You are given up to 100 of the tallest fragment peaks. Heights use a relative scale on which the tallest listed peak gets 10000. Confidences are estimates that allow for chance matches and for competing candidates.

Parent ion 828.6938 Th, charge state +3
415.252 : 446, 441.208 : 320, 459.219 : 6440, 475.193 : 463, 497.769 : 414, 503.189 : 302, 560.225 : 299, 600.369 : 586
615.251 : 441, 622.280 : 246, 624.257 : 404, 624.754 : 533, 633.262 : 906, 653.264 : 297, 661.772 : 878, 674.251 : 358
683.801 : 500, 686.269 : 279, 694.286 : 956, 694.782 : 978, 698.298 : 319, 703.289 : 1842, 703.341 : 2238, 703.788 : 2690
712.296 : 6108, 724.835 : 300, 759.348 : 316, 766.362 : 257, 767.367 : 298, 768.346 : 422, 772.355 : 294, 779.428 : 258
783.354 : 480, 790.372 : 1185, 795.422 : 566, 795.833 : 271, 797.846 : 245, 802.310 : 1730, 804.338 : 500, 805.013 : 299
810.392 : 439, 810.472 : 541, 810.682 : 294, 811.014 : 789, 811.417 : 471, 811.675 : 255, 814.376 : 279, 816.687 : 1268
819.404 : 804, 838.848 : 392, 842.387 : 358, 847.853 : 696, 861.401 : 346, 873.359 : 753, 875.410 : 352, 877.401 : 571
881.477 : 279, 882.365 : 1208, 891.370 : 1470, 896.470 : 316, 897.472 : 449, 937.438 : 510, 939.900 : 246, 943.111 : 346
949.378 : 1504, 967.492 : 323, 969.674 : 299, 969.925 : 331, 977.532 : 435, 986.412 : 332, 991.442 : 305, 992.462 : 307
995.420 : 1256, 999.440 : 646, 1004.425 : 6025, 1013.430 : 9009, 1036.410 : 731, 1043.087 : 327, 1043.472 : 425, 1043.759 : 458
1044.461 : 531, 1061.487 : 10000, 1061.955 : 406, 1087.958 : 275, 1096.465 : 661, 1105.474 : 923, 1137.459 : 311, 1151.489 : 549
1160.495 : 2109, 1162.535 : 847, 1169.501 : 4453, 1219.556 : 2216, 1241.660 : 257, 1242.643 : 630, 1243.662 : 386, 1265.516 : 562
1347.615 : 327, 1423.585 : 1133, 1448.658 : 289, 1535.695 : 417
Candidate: HDSYGNQFSTQGTPSSSPFPSQQ
Confidence: 99%
Modifications: none | Error: -1.2 ppm | Intensity explained: 75% | Bond coverage: 17 of 22 | From protein: AT-rich interactive domain-containing protein 1A (Arid1a, A2BH40) | Protein positions: 1337-1359 | Specificity: one end was not made by the enzyme
Fragment matches:
| m/z | ion |
|---|---|
| 459.22 | y4 |
| 703.34 | y6 |
| 790.37 | y7 |
| 877.40 | y8 |
| 1061.49 | y10 |
| 1162.54 | y11 |
| 1219.56 | y12 |
| 1347.62 | y13 |
| 1448.66 | y14 |
| 1535.70 | y15 |
| 503.19 | b4 |
| 674.25 | b6 |
| 802.31 | b7 |
| 949.38 | b8 |
| 475.19 | b8²⁺ |
| 1036.41 | b9 |
| 1137.46 | b10 |
| 1265.52 | b11 |
| 633.26 | b11²⁺ |
| 661.77 | b12²⁺ |
| 1423.59 | b13 |
| 712.30 | b13²⁺ |
| 804.34 | b15²⁺ |
| 847.85 | b16²⁺ |
| 891.37 | b17²⁺ |
| 939.90 | b18²⁺ |
| 1013.43 | b19²⁺ |
| 1061.96 | b20²⁺ |
| 1105.47 | b21²⁺ |
| 1169.50 | b22²⁺ |
| 441.21 | y4-H2O |
| 772.36 | y7-H2O |
| 1043.47 | y10-H2O |
| 1044.46 | y10-NH3 |
| 560.23 | b10-H2O²⁺ |
| 624.26 | b11-H2O²⁺ |
| 624.75 | b11-NH3²⁺ |
| 653.26 | b12-NH3²⁺ |
| 703.29 | b13-H2O²⁺ |
| 703.79 | b13-NH3²⁺ |
| 795.83 | b15-NH3²⁺ |
| 838.85 | b16-H2O²⁺ |
| 882.37 | b17-H2O²⁺ |
| 1004.43 | b19-H2O²⁺ |
| 1096.47 | b21-H2O²⁺ |
| 1160.50 | b22-H2O²⁺ |

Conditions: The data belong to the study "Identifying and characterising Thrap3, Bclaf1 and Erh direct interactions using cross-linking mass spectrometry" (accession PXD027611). Sampled organism(s): Mus musculus. Recorded for this sample: strain: mouse embryonic stem cells; material: nuclear extract; treatment: DSSO cross-linking; extract: anti-ARID1A immunoprecipitation, high-pH reversed-phase fractionated. For digestion, trypsin was used. The mass spectrometer used was Orbitrap Fusion Lumos, with CID as the fragmentation method.